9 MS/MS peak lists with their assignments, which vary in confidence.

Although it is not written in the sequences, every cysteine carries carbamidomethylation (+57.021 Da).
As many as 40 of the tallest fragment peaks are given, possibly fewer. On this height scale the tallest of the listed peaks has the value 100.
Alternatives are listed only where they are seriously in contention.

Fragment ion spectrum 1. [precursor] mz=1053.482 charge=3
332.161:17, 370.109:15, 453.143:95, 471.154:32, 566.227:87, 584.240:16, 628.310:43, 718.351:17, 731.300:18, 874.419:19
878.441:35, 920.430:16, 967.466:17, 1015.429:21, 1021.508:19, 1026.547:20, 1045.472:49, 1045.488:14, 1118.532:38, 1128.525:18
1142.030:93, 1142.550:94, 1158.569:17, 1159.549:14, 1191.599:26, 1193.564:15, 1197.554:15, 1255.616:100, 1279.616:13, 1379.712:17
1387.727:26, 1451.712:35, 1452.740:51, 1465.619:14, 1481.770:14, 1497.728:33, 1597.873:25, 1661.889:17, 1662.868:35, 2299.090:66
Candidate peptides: unknown

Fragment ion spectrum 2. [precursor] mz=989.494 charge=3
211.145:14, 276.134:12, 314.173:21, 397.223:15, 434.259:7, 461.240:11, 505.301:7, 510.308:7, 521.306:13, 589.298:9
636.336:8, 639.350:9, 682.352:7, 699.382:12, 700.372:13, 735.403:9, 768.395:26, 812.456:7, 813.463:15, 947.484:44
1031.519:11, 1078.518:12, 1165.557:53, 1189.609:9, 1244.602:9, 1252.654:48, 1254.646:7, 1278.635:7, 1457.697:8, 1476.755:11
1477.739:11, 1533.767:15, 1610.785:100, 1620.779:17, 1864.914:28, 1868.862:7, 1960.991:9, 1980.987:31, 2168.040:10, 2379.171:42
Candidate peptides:
- LAEFQPLWIEEPTCPDDILGHASISK	high, 90%
Mods: only the fixed ones; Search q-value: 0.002
Peak labels:
434.259  y4
505.301  y5
699.382  y7
812.456  y8
1252.654  y12
1610.785  y15
1868.862  y17
2168.040  y19
1189.609  y21²⁺
314.173  b3
461.240  b4
589.298  b5
682.352  y7-NH3
1244.602  y22-H2O²⁺
397.223  int(PLW)
510.308  int(PLWI)
639.350  int(PLWIE)
768.395  int(PLWIEE)

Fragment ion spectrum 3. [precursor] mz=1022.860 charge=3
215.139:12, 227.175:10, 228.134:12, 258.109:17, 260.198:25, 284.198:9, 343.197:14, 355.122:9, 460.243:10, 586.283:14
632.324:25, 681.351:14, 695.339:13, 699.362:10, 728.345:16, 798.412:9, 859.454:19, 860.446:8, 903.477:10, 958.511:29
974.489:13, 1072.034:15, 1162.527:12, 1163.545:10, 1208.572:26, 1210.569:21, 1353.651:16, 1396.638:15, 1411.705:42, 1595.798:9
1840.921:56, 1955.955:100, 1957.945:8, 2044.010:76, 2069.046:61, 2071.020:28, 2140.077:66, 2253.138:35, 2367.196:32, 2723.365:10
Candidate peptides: none found

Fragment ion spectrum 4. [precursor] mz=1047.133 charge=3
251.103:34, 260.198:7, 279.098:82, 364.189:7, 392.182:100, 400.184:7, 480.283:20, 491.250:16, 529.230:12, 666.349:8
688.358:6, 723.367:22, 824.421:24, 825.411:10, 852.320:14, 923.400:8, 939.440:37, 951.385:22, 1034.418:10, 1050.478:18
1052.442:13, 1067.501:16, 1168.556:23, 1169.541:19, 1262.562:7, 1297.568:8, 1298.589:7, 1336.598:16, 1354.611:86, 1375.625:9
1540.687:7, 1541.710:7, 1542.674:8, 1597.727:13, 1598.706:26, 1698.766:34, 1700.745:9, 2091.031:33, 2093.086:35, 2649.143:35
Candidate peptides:
- DYIVPSNTECYVTGWGETQDTGGEGYLK	very high, 99%
Mods: only the fixed ones; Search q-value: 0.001
Peak labels:
260.198  y2
480.283  y4
666.349  y6
723.367  y7
824.421  y8
939.440  y9
1067.501  y10
1168.556  y11
1354.611  y13
1540.687  y14
1597.727  y15
1698.766  y16
2649.143  y24
279.098  b2
392.182  b3
491.250  b4
1542.674  b13
1050.478  y10-NH3
1336.598  y13-H2O
1052.442  y19-NH3²⁺
251.103  a2
364.189  a3
400.184  int(PSNT)

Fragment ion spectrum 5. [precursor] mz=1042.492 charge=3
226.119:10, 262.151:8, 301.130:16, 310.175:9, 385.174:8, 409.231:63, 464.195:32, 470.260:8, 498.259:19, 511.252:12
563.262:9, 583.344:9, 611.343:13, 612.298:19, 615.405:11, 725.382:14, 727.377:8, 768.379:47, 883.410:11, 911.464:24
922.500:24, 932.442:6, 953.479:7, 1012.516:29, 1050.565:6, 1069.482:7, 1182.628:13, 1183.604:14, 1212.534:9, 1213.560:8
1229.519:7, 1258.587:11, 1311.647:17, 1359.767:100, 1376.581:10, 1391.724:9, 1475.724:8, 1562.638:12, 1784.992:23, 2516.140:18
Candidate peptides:
- LPDTALPTIQNSVNVADFCWDPFDPHR	high, 90%
Mods: only the fixed ones; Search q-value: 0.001
Peak labels:
409.231  y3
768.379  y6
883.410  y7
1069.482  y8
1229.519  y9
1376.581  y10
1562.638  y12
498.259  b5
611.343  b6
1050.565  b10
470.260  a5
583.344  a6
385.174  int(PDTA)

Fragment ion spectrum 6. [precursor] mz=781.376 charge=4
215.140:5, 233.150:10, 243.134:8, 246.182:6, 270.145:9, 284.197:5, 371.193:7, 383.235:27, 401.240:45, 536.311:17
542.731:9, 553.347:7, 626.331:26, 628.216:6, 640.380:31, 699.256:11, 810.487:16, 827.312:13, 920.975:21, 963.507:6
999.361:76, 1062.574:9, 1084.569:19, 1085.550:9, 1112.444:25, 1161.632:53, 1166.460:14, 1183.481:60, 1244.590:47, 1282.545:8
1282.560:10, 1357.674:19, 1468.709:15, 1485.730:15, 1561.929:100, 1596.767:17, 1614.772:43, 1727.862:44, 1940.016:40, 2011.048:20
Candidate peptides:
- DTHNCAQDGLAVLLEQLCNCGISGLHVK	very high, 99%
Mods: only the fixed ones; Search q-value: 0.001
Peak labels:
246.182  y2
553.347  y5
640.380  y6
810.487  y8
1244.590  y11
1357.674  y12
1485.730  y13
1614.772  y14
1727.862  y15
920.975  y16²⁺
1940.016  y17
2011.048  y18
1062.574  y19²⁺
628.216  b5
699.256  b6
827.312  b7
999.361  b9
1112.444  b10
1183.481  b11
1282.545  b12
1468.709  y13-NH3
1596.767  y14-H2O
1166.460  b11-NH3
215.140  int(LE-CO)
243.134  int(LE)
284.197  int(LAV)
371.193  int(LEQ)

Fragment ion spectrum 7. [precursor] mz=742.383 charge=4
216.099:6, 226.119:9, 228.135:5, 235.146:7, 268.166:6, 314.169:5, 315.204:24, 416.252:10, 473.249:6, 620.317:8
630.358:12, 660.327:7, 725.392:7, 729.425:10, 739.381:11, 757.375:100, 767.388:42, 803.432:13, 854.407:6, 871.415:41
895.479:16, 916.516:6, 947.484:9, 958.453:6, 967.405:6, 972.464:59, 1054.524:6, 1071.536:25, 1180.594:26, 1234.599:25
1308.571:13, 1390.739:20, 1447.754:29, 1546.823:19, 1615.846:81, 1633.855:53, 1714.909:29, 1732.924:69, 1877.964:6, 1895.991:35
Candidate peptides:
- RTSQFFKPGMPLGVSVYVTNPDETPAK	very high, 99%
Mods: none; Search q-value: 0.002
Peak labels:
315.204  y3
416.252  y4
660.327  y6
757.375  y7
871.415  y8
972.464  y9
1071.536  y10
1234.599  y11
473.249  b4
620.317  b5
767.388  b6
895.479  b7
1180.594  b10
1390.739  b12
1447.754  b13
1546.823  b14
1633.855  b15
1732.924  b16
1895.991  b17
1615.846  b15-H2O
1714.909  b16-H2O
1877.964  b17-H2O
216.099  int(SQ)
268.166  int(PLG)

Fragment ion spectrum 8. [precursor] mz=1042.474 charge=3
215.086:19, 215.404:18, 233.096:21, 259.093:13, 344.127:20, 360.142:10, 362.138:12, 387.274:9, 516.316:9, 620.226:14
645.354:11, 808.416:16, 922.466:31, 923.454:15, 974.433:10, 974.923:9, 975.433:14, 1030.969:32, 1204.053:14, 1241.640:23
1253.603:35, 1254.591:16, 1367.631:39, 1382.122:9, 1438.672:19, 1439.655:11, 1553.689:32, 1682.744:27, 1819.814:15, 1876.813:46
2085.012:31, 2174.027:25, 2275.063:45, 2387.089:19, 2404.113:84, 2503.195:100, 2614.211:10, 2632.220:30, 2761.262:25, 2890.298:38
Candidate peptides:
- (pyro)-QETVYDFWRM(ox)VWQENCFSIVM(ox)ITK	very low, 20%
- QADYSSQATMTSYPVECSTINNATDSKR	very low, 10%
More than one peptide fits the precursor and some of the fragments.
Peak labels (first sequence):
1204.053  y18²⁺
1439.655  b22²⁺

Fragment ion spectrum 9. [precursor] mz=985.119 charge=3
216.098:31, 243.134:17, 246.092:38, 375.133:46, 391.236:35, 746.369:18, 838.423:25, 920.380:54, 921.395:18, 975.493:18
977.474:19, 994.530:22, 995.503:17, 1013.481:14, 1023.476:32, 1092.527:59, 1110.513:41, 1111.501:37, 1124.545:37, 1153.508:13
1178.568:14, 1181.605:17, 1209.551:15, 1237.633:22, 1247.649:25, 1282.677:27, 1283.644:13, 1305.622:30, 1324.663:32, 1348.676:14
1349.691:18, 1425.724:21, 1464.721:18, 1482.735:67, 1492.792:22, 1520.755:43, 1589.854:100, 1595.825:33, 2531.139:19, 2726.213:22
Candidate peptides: no peptide assigned

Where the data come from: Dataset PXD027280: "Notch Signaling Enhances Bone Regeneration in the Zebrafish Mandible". The biological material was derived from Danio rerio. Cleavage enzyme: trypsin. Spectrometer: Q Exactive HF. These are deconvoluted peaks, so an ion of higher charge, the precursor included, can appear at its 1+ m/z.